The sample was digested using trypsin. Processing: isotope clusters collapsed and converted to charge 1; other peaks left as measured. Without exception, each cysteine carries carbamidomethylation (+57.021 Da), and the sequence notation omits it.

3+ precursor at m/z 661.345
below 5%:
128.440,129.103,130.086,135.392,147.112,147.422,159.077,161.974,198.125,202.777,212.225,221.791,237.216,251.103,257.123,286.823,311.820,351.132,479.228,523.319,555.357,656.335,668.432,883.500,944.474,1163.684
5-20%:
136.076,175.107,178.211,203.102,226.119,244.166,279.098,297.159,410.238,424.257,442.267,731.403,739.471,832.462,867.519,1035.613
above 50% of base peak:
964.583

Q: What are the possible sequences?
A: TTTDSGQQQAPQALLPTPK
Estimated confidence: very high, 99%

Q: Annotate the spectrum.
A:
mz,ion
964.583,y9
244.166,y2
442.267,y4
739.471,y7
226.119,int PQ
297.159,int QAP
867.519,y8
175.107,a2
203.102,b2
424.257,y4-H2O
1035.613,y10
410.238,int PQAL
668.432,y6
257.123,int QQ
555.357,y5
1163.684,y11
130.086,y1-NH3
147.112,y1
198.125,int PQ-CO
129.103,y1-H2O

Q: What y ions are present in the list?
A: y1, y2, y4, y5, y6, y7, y8, y9, y10 and y11.

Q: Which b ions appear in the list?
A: b2.

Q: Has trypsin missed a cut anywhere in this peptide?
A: There are none.